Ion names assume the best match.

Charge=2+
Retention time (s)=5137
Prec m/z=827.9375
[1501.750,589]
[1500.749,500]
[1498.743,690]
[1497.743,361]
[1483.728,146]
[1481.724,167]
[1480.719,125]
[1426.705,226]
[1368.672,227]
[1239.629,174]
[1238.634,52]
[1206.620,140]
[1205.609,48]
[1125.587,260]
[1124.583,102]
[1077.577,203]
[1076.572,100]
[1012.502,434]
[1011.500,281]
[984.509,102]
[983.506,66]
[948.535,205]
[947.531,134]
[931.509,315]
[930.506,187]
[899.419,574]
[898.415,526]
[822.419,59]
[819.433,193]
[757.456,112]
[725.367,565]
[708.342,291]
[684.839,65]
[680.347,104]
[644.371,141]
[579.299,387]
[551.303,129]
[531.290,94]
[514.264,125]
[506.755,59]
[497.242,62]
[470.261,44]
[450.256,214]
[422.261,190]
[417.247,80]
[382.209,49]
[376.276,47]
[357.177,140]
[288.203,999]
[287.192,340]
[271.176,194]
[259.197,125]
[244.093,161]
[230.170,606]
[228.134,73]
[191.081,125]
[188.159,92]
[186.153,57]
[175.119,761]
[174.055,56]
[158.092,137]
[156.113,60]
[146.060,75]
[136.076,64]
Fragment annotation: 175.119 y1, 288.203 y2, 417.247 y3, 531.290 y4, 644.371 y5, 757.456 y6, 947.531 y7, 1076.572 y8, 1205.609 y9, 1368.672 y10, 684.839 y10^2+, 287.192 b1, 450.256 b2, 579.299 b3, 708.342 b4, 898.415 b5, 1011.500 b6, 1124.583 b7, 1238.634 b8, 158.092 y1-NH3, 271.176 y2-NH3, 514.264 y4-NH3, 930.506 y7-NH3, 259.197 a1, 422.261 a2, 551.303 a3, 680.347 a4, 983.506 a6, 228.134 int(LN), 244.093 int(NE), 357.177 int(LNE), 470.261 int(LLNE), 136.076 immonium Y, 230.170 tag ion, 899.419 b5 isotope
Peptide matches:
* (+229.16)-GYEEW(+3.99)LLNEIR: 0.90
Modifications: a TMT 6/10/11-plex tag on the N-terminus and oxidation to kynurenine on W5
Formula: C72[13C]4H116N17[15N]O23
Precursor error: +2.4 ppm
Backbone bonds with an ion: 10 of 10
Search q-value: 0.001
Observed mass: 1653.860 Da
Residues the ladder does not order: none

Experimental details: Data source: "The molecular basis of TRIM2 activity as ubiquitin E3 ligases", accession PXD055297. The study's record names Homo sapiens and Mus musculus. The sample: method: TMT isobaric labelling, high pH reversed-phase fractionation, nanoLC-MS/MS DDA; fraction: fraction 11. Cleaved with trypsin. Fragmented by HCD.